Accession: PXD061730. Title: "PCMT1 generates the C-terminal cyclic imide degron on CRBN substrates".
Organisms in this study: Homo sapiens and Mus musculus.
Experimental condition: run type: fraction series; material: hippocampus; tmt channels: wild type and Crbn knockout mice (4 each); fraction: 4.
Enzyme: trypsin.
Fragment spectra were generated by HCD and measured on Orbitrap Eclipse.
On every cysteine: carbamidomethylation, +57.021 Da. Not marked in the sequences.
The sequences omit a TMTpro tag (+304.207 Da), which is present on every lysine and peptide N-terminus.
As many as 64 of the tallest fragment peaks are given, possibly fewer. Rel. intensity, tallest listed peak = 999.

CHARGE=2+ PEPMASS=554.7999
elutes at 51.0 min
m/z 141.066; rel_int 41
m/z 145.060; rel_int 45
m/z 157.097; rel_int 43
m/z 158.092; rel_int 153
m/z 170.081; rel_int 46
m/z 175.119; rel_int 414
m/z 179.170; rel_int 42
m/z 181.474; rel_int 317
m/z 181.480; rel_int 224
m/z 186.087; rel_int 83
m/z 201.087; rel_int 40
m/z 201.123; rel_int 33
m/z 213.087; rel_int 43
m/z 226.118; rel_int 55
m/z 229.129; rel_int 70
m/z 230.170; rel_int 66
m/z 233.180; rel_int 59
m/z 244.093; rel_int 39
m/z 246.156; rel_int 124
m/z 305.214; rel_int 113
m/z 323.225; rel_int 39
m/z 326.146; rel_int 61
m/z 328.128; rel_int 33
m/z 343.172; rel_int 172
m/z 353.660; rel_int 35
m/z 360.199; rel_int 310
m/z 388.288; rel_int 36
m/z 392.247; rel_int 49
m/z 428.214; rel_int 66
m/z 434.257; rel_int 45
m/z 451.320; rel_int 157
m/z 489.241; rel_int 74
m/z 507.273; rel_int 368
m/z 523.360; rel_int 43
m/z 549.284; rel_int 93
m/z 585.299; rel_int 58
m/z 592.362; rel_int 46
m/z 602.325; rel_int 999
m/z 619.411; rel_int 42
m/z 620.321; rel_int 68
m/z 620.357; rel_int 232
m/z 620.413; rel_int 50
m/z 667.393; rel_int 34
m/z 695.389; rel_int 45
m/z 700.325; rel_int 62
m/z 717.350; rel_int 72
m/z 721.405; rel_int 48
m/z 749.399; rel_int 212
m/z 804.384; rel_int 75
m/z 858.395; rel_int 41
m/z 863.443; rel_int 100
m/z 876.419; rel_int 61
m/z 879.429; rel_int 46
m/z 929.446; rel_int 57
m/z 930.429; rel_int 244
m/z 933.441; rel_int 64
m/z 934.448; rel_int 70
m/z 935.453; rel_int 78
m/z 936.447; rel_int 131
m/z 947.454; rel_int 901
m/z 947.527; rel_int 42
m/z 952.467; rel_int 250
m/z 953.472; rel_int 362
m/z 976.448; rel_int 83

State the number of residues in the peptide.
A total of 7 residues.

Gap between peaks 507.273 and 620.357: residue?
Spacing 113.084 -> leucine or isoleucine (L/I), residue mass 113.084.

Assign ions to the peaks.
| m/z | ion |
|---|---|
| 602.325 | y5 |
| 175.119 | y1 |
| 507.273 | b2 |
| 360.199 | y3 |
| 620.357 | b3 |
| 749.399 | b4 |
| 343.172 | y3-NH3 |
| 158.092 | y1-NH3 |
| 246.156 | y2 |
| 305.214 | tag ion |
| 863.443 | b5 |
| 186.087 | internal-NA |
| 489.241 | y4 |
| 717.350 | y6 |
| 229.129 | y2-NH3 |
| 428.214 | internal-LENA |
| 700.325 | y6-NH3 |
| 585.299 | y5-NH3 |
| 392.247 | b1 |
| 721.405 | a4 |
| 592.362 | a3 |
| 244.093 | internal-EN |

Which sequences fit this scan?
SDLENAR
Confidence: confident, 99%
Next best: none found

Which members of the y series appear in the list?
y1, y2, y3, y4, y5 and y6.

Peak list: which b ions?
b1, b2, b3, b4 and b5.

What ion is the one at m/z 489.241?
The annotation at m/z 489.241 is y4, which stands for the last 4 residues (ENAR), charge 1+.